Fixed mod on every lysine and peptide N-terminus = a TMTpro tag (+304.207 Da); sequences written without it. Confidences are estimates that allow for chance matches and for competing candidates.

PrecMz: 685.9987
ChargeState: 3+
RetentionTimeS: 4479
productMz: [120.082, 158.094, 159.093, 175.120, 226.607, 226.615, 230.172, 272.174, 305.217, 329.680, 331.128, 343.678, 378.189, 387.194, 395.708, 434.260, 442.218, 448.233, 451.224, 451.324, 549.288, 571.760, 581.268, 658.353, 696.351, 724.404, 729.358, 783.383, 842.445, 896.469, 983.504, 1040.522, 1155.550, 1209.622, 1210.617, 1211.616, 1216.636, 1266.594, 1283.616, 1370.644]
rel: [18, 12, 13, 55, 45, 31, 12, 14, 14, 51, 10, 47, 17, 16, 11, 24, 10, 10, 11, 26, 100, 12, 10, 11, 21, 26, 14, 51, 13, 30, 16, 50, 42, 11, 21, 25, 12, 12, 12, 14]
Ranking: {"EDHSQDGSLSTFSWR": 0.99}
Chemical formula: C82[13C]7H131N23[15N]2O31 | Precursor mass error: +6.0 ppm | Intensity explained: 66% | Cleavages seen: 12 of 14 | From protein: Chondroitin sulfate proteoglycan 4 (Cspg4, Q8VHY0) | Protein positions: 1414-1428 | Residues whose order the peaks leave open: T11-F12, S13-W14
Fragment ions: [(120.08, "immonium F"), (158.09, "y1-17"), (159.09, "immonium W"), (175.12, "y1"), (305.22, "whole tag"), (331.13, "internal SQD"), (343.68, "b3^2+"), (378.19, "b4-18^2+"), (387.19, "b4^2+"), (434.26, "b1"), (442.22, "b5-18^2+"), (448.23, "y3"), (451.22, "b5^2+"), (549.29, "b2"), (571.76, "b8-18^2+"), (658.35, "a3"), (696.35, "y5"), (783.38, "y6"), (896.47, "y7"), (983.50, "y8"), (1040.52, "y9"), (1155.55, "y10"), (1266.59, "y11-17"), (1283.62, "y11"), (1370.64, "y12")]

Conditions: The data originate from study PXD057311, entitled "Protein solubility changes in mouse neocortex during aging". The sample was prepared from Mus musculus. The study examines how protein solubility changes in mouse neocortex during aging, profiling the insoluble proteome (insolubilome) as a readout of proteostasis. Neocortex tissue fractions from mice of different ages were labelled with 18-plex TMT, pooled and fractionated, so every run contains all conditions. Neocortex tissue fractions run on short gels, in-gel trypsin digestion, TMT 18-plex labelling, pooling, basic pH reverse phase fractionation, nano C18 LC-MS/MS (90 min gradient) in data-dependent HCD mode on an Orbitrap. Protein digestion was performed with trypsin. Fragmentation was carried out by HCD, with Orbitrap Exploris 480 as the instrument.